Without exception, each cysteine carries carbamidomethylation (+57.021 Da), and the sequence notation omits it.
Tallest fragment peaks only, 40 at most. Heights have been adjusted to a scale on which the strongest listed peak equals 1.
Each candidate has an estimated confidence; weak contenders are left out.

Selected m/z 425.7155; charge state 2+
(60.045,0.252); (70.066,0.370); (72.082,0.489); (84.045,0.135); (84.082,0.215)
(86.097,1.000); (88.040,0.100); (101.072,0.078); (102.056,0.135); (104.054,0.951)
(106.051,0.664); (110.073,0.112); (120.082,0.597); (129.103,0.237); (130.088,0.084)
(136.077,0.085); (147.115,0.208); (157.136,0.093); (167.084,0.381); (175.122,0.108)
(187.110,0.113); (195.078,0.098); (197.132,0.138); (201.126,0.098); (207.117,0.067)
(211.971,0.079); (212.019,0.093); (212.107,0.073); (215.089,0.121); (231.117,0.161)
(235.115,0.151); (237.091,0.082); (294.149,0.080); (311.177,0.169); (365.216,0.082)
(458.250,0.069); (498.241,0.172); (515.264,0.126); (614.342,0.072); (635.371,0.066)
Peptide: NPVFGVMS [confident, 98%]
Modifications: none
Formula: C38H59N9O11S
Precursor mass error: +12.9 ppm
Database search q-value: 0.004
Peptide ends: one end was not made by the enzyme
Stretches of unproven order: N1-P2
Fragment assignments:
immonium M 104.054
y1 106.051
immonium F 120.082
immonium V 72.082
immonium P 70.066
immonium S 60.045
b5-NH3 498.241
b3 311.177
internal-PV 197.132
b5 515.264
y1-H2O 88.040
b2-NH3 195.078
y2 237.091
b3-NH3 294.149
b2 212.107
b6 614.342
b4 458.250

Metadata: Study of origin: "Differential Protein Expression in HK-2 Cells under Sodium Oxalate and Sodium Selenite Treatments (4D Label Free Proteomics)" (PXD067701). Sample source (organism): Homo sapiens. Experimental condition: strain: HK-2; material: cells. Proteolysis was carried out with trypsin. Which instrument and fragmentation? Q Exactive and HCD.